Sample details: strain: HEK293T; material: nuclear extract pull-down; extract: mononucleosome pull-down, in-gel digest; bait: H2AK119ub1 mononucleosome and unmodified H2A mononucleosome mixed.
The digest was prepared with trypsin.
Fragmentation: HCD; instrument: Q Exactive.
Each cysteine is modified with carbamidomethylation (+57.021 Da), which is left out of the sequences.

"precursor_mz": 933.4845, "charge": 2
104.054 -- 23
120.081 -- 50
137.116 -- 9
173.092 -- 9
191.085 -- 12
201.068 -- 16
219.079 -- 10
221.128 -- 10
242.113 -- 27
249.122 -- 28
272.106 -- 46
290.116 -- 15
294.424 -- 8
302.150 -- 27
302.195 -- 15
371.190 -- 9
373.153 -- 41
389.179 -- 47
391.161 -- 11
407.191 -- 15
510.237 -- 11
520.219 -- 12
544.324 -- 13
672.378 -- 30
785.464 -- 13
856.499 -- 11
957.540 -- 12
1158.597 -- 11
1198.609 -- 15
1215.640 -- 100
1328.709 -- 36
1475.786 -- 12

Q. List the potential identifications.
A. M[Oxidation]AATFIGNSTAIQELFK[Label:13C(6)15N(2)]
Posterior probability: 99%

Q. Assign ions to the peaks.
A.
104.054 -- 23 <imm(M)>
120.081 -- 50 <imm(F)>
137.116 -- 9 <y1-H2O>
173.092 -- 9 <internal-AT>
191.085 -- 12 <a2>
201.068 -- 16 <b2-H2O>
219.079 -- 10 <b2>
221.128 -- 10 <internal-TF-CO>
242.113 -- 27 <n/a>
249.122 -- 28 <internal-TF>
272.106 -- 46 <b3-H2O>
290.116 -- 15 <b3>
294.424 -- 8 <n/a>
302.150 -- 27 <n/a>
302.195 -- 15 <y2>
371.190 -- 9 <internal-IQE>
373.153 -- 41 <b4-H2O>
389.179 -- 47 <n/a>
391.161 -- 11 <b4>
407.191 -- 15 <n/a>
510.237 -- 11 <n/a>
520.219 -- 12 <b5-H2O>
544.324 -- 13 <y4>
672.378 -- 30 <y5>
785.464 -- 13 <y6>
856.499 -- 11 <y7>
957.540 -- 12 <y8>
1158.597 -- 11 <n/a>
1198.609 -- 15 <y11-NH3>
1215.640 -- 100 <y11>
1328.709 -- 36 <y12>
1475.786 -- 12 <y13>

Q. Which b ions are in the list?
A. b2, b3 and b4.

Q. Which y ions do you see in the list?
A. y2, y4, y5, y6, y7, y8, y11, y12 and y13.